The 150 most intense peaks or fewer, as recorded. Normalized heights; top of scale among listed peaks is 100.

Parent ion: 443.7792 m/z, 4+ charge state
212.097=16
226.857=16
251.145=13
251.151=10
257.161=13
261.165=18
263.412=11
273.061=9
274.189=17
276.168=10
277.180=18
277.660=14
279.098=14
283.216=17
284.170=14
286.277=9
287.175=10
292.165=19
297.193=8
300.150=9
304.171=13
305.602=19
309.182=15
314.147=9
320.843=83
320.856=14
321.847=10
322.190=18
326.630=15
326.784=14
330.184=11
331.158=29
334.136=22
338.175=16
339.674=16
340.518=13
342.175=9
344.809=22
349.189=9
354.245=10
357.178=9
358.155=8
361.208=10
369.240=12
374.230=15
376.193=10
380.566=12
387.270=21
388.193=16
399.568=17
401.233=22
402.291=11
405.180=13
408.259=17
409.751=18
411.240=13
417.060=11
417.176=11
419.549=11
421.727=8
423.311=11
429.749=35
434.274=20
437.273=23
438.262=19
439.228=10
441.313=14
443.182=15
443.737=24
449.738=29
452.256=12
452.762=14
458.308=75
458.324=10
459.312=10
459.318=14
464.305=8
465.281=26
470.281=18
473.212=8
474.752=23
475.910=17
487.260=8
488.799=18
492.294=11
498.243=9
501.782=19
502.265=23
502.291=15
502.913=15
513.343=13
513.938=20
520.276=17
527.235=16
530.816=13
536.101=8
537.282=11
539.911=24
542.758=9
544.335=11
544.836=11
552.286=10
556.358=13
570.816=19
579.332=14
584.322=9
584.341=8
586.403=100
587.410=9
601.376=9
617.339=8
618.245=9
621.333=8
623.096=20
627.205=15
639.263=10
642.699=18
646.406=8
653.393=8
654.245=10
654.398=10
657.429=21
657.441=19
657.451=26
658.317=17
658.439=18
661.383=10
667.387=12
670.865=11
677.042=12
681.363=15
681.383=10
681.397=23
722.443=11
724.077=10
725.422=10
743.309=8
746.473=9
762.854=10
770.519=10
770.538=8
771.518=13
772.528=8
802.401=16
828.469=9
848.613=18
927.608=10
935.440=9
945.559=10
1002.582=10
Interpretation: HLAPKAEVGVIAKALVR - 99%
Mods: none; Elemental formula: C81H142N24O20; Calculated mass: 1771.0832 Da; Precursor error: +2.5 ppm; Share of listed intensity explained: 18%; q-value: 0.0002; Protein match: AP-3 complex subunit beta-2 (Ap3b2, Q9JME5); Location: 330-346
Annotation: 251.15 b2; 257.16 y2-NH3; 274.19 y2; 304.17 b3-H2O; 322.19 b3; 387.27 y3; 401.23 b4-H2O; 452.26 b9++; 458.31 y4; 459.31 y4 13C; 501.78 b10++; 513.34 y10++; 586.40 y5; 587.41 y5 13C; 657.44 y6; 770.52 y7; 828.47 b8-H2O; 1002.58 b10

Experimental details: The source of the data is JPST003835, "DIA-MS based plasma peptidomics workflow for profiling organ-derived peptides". The sample was obtained from Mus musculus. Conditions of this sample: material: cerebellum; extract: endogenous peptide extract. Measurement was carried out with no protease digestion. Data were collected on timsTOF HT.